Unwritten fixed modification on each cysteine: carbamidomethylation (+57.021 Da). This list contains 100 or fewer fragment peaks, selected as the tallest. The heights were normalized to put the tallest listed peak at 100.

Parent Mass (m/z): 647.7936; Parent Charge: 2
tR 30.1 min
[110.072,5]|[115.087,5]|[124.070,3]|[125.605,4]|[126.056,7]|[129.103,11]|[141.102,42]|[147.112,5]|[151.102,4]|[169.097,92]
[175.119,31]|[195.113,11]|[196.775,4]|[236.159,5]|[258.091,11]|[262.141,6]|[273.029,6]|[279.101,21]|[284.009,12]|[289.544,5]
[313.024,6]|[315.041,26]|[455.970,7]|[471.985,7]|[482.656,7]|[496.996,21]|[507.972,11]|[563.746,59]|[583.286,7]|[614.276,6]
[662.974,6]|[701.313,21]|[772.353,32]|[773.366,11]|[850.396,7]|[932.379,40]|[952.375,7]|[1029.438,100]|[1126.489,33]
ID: PAPPCASCHAAR
P(correct): 99%
Competing matches: none close
Mods: only the fixed ones | Molecular formula: C52H83N19O16S2 | Calculated mass: 1293.5707 Da | Precursor error: +1.5 ppm | Explained intensity: 69% | Bonds covered: 7 of 11 | Protein match: Cytoplasmic tRNA 2-thiolation protein 1 (CTU1, Q7Z7A3) | Residues whose order the peaks leave open: P1-A2, C8-A11
Peak annotations: immonium H 110.07; a2 141.10; b2 169.10; y1 175.12; PP internal 195.11; PC internal 258.09; y10(2+) 563.75; y5 614.28; y6 701.31; y7 772.35; y8 932.38; y9 1029.44; y10 1126.49

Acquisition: Organism of origin: Homo sapiens. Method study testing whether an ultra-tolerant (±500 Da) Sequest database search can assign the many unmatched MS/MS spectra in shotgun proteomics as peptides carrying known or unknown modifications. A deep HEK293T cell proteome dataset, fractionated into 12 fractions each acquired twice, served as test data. Recorded for this sample: strain: HEK293T; material: cells; method: Q Exactive, data-dependent MS/MS. Proteins were subjected to digestion with trypsin. Ion dissociation was performed by HCD.